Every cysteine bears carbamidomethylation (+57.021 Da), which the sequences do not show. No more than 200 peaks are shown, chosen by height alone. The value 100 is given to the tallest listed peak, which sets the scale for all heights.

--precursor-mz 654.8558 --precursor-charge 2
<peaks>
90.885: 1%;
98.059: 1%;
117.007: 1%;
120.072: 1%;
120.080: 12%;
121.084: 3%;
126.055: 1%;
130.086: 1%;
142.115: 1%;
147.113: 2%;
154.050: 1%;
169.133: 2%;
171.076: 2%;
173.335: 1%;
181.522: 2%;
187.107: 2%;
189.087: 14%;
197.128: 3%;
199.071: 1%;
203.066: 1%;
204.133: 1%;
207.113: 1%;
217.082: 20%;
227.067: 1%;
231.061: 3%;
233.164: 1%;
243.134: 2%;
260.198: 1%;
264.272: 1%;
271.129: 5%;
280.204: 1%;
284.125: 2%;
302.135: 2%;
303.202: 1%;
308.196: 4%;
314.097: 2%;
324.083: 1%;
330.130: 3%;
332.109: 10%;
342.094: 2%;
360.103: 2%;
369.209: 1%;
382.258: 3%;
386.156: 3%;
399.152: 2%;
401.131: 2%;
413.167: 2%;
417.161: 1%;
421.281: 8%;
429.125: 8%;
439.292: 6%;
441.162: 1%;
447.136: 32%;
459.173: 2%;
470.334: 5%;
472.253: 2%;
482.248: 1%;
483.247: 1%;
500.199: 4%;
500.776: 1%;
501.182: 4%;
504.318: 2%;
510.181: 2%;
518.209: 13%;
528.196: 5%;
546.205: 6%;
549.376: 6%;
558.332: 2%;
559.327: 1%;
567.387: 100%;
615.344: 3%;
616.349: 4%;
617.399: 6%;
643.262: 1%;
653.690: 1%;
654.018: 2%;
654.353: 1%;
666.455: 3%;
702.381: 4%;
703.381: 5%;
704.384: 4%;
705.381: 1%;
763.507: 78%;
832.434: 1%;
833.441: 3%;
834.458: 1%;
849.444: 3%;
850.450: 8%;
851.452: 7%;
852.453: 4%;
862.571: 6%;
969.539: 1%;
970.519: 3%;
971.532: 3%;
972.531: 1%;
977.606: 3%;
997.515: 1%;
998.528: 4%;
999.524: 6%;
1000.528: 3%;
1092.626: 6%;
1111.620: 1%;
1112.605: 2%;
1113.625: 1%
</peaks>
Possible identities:
* SEDDVPVPPLLK (confident)
Modifications: none | Molecular formula: C59H97N13O20 | Monoisotopic mass: 1307.6973 Da | Precursor mass error: -0.2 ppm | Bond coverage: 9 of 11 | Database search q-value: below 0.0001 | From protein: Protein RETICULATA, chloroplastic (KIW84_034296, A0A9D4Y2F9) | Taxon: Pisum sativum | Precursor neutral mass: 1307.697 Da
Identified fragments: y1-NH3 (130.086); y1 (147.113); int(VP-CO) (169.133); a2 (189.087); int(VP) (197.128); b2-H2O (199.071); int(DD-CO) (203.066); b2 (217.082); int(DD) (231.061); y2 (260.198); int(PPL) (308.196); b3-H2O (314.097); int(DDV) (330.130); b3 (332.109); int(EDD-H2O) (342.094); int(EDD) (360.103); y7^2 (382.258); int(PPLL) (421.281); b4-H2O (429.125); b4 (447.136); int(EDDV) (459.173); y4 (470.334); int(PVPPL) (504.318); a5 (518.209); b5-H2O (528.196); b5 (546.205); y5 (567.387); int(PVPPLL) (617.399); b6 (643.262); y6 (666.455); y7 (763.507); y8 (862.571); y9 (977.606); y10 (1092.626)

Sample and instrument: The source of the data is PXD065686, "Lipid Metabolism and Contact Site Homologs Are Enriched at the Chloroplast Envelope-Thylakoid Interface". The sample is from Lathyrus oleraceus. Conditions of this sample: material: chloroplast membrane fraction; extract: sucrose gradient membrane fraction, in-gel tryptic digest. Proteins were digested with trypsin. Run on Orbitrap Eclipse.